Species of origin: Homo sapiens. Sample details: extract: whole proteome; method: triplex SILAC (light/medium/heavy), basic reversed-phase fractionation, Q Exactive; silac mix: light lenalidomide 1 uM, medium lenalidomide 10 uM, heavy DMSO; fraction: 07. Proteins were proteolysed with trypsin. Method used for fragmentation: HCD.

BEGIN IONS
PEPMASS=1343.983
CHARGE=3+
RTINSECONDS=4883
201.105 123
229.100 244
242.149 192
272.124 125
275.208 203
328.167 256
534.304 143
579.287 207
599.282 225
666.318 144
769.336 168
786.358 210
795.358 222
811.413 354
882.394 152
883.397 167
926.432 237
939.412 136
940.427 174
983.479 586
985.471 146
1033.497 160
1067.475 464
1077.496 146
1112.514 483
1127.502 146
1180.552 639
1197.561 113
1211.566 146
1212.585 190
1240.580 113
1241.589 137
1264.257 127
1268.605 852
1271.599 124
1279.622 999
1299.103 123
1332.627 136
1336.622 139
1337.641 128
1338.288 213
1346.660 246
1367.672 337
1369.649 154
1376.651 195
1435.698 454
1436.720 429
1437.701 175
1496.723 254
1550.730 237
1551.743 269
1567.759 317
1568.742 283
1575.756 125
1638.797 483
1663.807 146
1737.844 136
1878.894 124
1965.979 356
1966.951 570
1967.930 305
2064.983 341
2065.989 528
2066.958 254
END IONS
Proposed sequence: IQAEHSESGQLVGVDLNTGEPMVAAEVGVWDNYC(+57.02)VKK
ID confidence: 0.99
Other possibilities: n/a
Modified residues: carbamidomethylation on C34 | Monoisotopic mass: 4028.9248 Da | Intensity explained: 69% | Backbone bonds with an ion: 26 of 36 | Taxon: Homo sapiens | Precursor neutral mass: 4028.927 Da | Residues whose order the peaks leave open: I1-Q2, A3-H5, G13-V14, N17-T18, G19-E20, P21-M22, N32-Y33, C34-V35
Peaks accounted for:
* 201.11 = internal PM-CO
* 229.10 = internal PM
* 242.15 = b2
* 272.12 = internal GVD
* 275.21 = y2
* 328.17 = internal PMV
* 534.30 = y4
* 579.29 = b5
* 599.28 = internal PMVAAE
* 666.32 = b6
* 795.36 = b7
* 811.41 = y6
* 882.39 = b8
* 883.40 = b8 M+1
* 926.43 = y7
* 939.41 = b9
* 983.48 = y17^2
* 1067.48 = b10
* 1112.51 = y8
* 1180.55 = b11
* 1211.57 = y9
* 1240.58 = y22^2
* 1268.61 = y10
* 1279.62 = b12
* 1338.29 = precursor-NH3^3
* 1367.67 = y11
* 1435.70 = b14
* 1496.72 = y12
* 1550.73 = b15
* 1551.74 = b15 M+1
* 1567.76 = y13
* 1638.80 = y14
* 1663.81 = b16
* 1737.84 = y15
* 1878.89 = b18
* 1965.98 = y17
* 2064.98 = b20
* 2065.99 = b20 M+1